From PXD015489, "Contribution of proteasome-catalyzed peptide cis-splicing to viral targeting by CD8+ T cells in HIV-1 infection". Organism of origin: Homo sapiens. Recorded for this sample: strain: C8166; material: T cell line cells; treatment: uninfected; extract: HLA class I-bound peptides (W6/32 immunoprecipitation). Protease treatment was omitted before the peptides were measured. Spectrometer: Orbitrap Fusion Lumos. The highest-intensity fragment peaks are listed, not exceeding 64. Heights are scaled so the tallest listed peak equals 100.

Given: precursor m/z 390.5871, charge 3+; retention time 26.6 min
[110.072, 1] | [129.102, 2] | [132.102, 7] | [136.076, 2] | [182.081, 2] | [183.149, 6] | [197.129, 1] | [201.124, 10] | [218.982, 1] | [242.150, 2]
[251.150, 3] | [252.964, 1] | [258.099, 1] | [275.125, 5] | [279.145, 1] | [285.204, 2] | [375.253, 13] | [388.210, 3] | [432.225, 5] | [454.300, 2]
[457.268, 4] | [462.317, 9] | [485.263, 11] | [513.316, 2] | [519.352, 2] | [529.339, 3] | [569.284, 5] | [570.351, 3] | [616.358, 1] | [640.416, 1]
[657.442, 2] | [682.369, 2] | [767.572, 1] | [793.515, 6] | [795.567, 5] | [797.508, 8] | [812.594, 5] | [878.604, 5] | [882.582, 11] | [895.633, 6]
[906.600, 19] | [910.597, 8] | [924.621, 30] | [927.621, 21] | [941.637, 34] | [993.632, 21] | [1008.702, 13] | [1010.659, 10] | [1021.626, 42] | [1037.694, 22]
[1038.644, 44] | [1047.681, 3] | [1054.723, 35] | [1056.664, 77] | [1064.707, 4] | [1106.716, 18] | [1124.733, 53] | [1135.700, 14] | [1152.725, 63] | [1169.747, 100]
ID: DIRKKRLQL
Chance of being right: 0.99
Close rivals: none
Matched intensity: 45%
Cleavages seen: 6 of 8
Protein: Centromere protein H (CENPH, Q9H3R5)
Location: 156-164
Measured neutral mass: 1168.739 Da
Stretches of unproven order: R3-K4, K5-R6
Ions assigned:
132.102: y1
201.124: a2
242.150: y2-H2O
513.316: b4
519.352: y8-NH3^2
640.416: y5-NH3
657.442: y5
797.508: b6
910.597: b7
924.621: y7-NH3
941.637: y7
1010.659: a8
1021.626: b8-NH3
1037.694: y8-NH3
1038.644: b8
1054.723: y8
1169.747: precursor